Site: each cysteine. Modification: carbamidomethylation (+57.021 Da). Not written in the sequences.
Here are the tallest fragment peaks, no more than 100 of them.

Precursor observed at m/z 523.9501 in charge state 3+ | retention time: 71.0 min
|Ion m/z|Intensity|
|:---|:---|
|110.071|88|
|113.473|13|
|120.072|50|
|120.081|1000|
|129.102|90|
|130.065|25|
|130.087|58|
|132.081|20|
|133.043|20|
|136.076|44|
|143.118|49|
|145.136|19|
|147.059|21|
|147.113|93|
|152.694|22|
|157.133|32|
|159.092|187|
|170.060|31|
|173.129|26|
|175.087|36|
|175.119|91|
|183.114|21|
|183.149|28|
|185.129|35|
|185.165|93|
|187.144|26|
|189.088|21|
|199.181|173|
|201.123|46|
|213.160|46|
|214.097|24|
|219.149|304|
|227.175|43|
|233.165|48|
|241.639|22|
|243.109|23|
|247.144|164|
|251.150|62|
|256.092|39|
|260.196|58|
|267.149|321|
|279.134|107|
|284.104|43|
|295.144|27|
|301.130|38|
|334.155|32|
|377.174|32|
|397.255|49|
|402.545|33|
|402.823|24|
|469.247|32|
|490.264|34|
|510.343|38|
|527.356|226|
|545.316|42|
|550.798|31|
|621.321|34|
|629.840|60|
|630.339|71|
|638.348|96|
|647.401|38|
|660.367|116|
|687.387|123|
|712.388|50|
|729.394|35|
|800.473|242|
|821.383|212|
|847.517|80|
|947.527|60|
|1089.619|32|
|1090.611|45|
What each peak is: 147.113 [y1 +K], 260.196 [y2 +L], 397.255 [y3 +H], 510.343 [y4 +L], 647.401 [y5 +H], 847.517 [y7 +SL], 1089.619 [y9 +NQ], 545.316 [y9++], 638.348 [y10++ +W], 295.144 [b2 +FF], 129.102 [y1-H2O], 130.087 [y1-NH3], 629.840 [y10-NH3++], 267.149 [a2], 110.071 [Imm-H], 120.081 [Imm-F], 159.092 [Imm-W], 630.339 [y10-NH3++ M+1]
Ranking:
- FFWNQSLHLHLK | confident
PTMs: none
Intensity explained: 43%
Bonds covered: 8 of 11
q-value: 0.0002
Protein: Synaptojanin-1 (Synj1, Q8CHC4)
Residues: 158-169
Measured neutral mass: 1568.828 Da
Stretches of unproven order: N4-Q5, S6-L7

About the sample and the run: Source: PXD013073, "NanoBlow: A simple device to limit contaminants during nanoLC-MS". Organism: Mus musculus. Sample conditions: material: brain tryptic digest; dose: 100 ng peptide injected. Proteolytic enzyme: trypsin. Instrument used: Q Exactive. Fragmentation used: HCD.